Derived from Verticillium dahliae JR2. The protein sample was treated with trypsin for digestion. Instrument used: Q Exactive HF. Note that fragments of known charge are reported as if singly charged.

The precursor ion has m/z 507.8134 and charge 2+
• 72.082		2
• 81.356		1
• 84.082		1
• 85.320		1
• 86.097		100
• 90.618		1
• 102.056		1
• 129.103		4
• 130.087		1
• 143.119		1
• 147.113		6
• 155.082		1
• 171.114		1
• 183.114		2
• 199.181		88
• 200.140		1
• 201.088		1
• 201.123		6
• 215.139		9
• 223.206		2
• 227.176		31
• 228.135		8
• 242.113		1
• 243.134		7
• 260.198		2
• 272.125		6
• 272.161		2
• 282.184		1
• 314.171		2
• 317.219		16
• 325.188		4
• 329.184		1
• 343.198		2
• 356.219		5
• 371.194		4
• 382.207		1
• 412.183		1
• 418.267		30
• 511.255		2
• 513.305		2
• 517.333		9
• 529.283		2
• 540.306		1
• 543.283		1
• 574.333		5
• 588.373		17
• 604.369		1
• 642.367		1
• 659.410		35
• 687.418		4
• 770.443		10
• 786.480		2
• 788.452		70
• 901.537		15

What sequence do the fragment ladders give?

Precursor m/z = 507.8134, charge = 2+, neutral mass = 1013.612 Da.

y series (read from the C-terminus; start 19.018, water plus a proton):
y1 147.113: +128.095 = K
y2 260.198: +113.085 = L/I
y3 317.219: +57.021 = G
y4 418.267: +101.048 = T
y5 517.333: +99.066 = V
y6 588.373: +71.040 = A
y7 659.410: +71.037 = A
y8 788.452: +129.042 = E
y9 901.537: +113.085 = L/I
Last y ion to MH+: 113.08 = L/I

The b series goes from the N-terminus, and its starting value is a proton (1.007):
b2 227.176: +226.169 = tentatively L/I + L/I
b3 356.219: +129.043 = E

So the match is LLEAAVTGLK, and its mass works out to 1013.612 Da. The ladders do not distinguish L from I.

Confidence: confident, 99%
Fragment matches:
imm. V 72.082
imm. K-17 84.082
imm. L/I 86.097
imm. E 102.056
y1-18 129.103
y1-17 130.087
internal-AV-28 143.119
y1 147.113
internal-AV 171.114
internal-VT-18 183.114
a2 199.181
internal-EA 201.088
internal-VT 201.123
internal-LE-28 215.139
b2 227.176
internal-LE 243.134
y2 260.198
internal-EAA 272.125
internal-AVT 272.161
internal-LEA 314.171
y3 317.219
internal-AVTG 329.184
internal-AAVT 343.198
b3 356.219
internal-EAAV 371.194
y4 418.267
y5 517.333
y6 588.373
y7 659.410
y8-18 770.443
y8 788.452
y9 901.537